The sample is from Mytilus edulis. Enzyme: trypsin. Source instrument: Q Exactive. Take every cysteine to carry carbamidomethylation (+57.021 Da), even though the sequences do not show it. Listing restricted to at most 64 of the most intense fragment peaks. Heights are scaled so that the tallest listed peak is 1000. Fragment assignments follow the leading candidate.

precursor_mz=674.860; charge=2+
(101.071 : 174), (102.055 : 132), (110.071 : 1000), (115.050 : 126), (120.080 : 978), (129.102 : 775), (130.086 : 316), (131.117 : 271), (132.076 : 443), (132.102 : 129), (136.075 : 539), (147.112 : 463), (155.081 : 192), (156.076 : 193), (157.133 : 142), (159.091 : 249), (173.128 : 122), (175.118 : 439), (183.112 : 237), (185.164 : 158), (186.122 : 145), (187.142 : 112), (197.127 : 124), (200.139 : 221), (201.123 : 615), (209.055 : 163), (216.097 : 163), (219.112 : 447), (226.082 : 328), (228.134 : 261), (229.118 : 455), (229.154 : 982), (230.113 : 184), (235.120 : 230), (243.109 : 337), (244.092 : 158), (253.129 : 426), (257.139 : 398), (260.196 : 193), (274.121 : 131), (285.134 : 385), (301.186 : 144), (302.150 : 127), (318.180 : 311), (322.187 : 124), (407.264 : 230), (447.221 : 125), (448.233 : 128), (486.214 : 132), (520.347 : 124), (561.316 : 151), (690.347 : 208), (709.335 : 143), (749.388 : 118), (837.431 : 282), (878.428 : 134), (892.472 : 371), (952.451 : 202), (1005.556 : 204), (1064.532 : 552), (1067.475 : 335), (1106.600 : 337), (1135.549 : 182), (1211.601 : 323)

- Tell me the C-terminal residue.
  It is lysine (K).

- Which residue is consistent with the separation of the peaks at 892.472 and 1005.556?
  The spacing of 113.084 matches leucine or isoleucine (L/I), whose residue mass is 113.084.

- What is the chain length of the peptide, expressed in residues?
  Number of residues: 11.

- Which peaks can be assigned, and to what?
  {"y1+ +K": 147.112, "y2+ +L": 260.196, "y3+ +F": 407.264, "y4+ +L": 520.347, "y7+ +NEE": 892.472, "y8+ +L": 1005.556, "y9+ +T": 1106.600, "b2+ +NQ": 243.109, "y1-H2O+": 129.102, "y1-NH3+": 130.086, "b2-NH3+": 226.082, "int. LNEE": 486.214, "imm Q": 101.071, "imm E": 102.055, "imm F": 120.080}

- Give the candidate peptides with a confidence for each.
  {"NQTLNEELFLK": 0.99}